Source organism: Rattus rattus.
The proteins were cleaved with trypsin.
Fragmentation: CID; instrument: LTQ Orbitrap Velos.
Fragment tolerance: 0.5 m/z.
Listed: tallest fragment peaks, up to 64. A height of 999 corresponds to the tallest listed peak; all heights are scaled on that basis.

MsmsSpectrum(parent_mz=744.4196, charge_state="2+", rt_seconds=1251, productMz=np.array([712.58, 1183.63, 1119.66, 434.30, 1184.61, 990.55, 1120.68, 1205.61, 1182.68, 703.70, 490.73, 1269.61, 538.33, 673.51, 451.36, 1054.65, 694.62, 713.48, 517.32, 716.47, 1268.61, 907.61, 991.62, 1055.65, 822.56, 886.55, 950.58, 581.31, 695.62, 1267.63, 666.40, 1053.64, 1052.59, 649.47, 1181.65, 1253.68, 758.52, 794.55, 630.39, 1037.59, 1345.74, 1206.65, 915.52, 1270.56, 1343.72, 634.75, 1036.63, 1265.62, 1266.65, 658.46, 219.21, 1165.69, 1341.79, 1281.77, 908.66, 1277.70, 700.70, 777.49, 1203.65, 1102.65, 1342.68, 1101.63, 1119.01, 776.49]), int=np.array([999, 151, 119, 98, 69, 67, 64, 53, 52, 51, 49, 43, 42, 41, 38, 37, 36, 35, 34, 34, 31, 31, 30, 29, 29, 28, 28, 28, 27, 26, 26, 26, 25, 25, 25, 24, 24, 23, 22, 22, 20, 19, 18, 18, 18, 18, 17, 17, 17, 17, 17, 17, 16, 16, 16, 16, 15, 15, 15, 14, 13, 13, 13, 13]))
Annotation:
451.36 y1+
538.33 y2+
794.55 y4+
907.61 y5+
1054.65 y6+
434.30 b1+
581.31 b2+
822.56 b4+
950.58 b5+
649.47 y3-NH3+
908.66 y5+ 13C
1055.65 y6+ 13C
Possible identities: {"[+304.2054]-EM[+15.9949]LQQSK[+304.2054]": "90%"}
Modified residues: an iTRAQ 8-plex tag on the N-terminus, oxidation on M2 and an iTRAQ 8-plex tag on K7
Elemental formula: C49[13C]14H110N16[15N]2O20S
Intensity explained: 14%
Stretches of unproven order: none